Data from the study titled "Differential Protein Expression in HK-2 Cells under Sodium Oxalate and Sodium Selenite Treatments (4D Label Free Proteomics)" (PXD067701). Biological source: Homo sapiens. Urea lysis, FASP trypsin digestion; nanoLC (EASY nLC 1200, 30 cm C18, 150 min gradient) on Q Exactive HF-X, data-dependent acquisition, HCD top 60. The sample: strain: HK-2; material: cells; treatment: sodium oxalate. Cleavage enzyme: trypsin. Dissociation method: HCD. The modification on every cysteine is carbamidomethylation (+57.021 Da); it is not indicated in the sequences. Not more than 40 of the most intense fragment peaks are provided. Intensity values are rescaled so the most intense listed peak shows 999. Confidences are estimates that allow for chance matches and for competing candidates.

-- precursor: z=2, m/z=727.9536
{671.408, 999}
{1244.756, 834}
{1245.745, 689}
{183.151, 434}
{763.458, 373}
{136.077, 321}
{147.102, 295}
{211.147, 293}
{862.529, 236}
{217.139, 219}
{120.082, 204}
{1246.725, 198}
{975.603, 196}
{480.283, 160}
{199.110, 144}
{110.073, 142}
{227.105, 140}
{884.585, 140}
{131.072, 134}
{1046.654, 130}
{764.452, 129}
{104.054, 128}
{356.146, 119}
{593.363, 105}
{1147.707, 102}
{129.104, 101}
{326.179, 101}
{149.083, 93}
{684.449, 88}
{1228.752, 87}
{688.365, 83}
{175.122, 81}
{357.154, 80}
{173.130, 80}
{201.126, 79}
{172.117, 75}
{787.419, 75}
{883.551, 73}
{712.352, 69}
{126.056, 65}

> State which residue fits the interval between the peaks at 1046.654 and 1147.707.
The interval measures 101.053 and matches threonine (T), residue mass 101.048.

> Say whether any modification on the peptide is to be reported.
No reportable modification.

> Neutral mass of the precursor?
A neutral mass of 1453.893 Da follows from (m/z − 1.00728) × 2.

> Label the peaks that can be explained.
175.122 [y1 +R], 763.458 [y7], 862.529 [y8 +V], 975.603 [y9 +L], 1046.654 [y10 +A], 1147.707 [y11 +T], 1244.756 [y12 +P], 671.408 [y13^2 +P], 211.147 [b2 +LP], 480.283 [b5 +PTA], 593.363 [b6 +L], 183.151 [a2], 199.110 [internal PT], 120.082 [imm. F]

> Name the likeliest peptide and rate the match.
1) LPPTALVGLITFGR (confidence 0.99)

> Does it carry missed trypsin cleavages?
Missed cleavages: none.

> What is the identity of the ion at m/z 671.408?
The peak at m/z 671.408 comes from y13^2, that is, the last 13 residues (PPTALVGLITFGR), charge 2+.

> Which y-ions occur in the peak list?
y1, y7, y8, y9, y10, y11, y12 and y13.

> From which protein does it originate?
Protein transport protein Sec23A (SEC23A, Q15436), residues 158 to 171.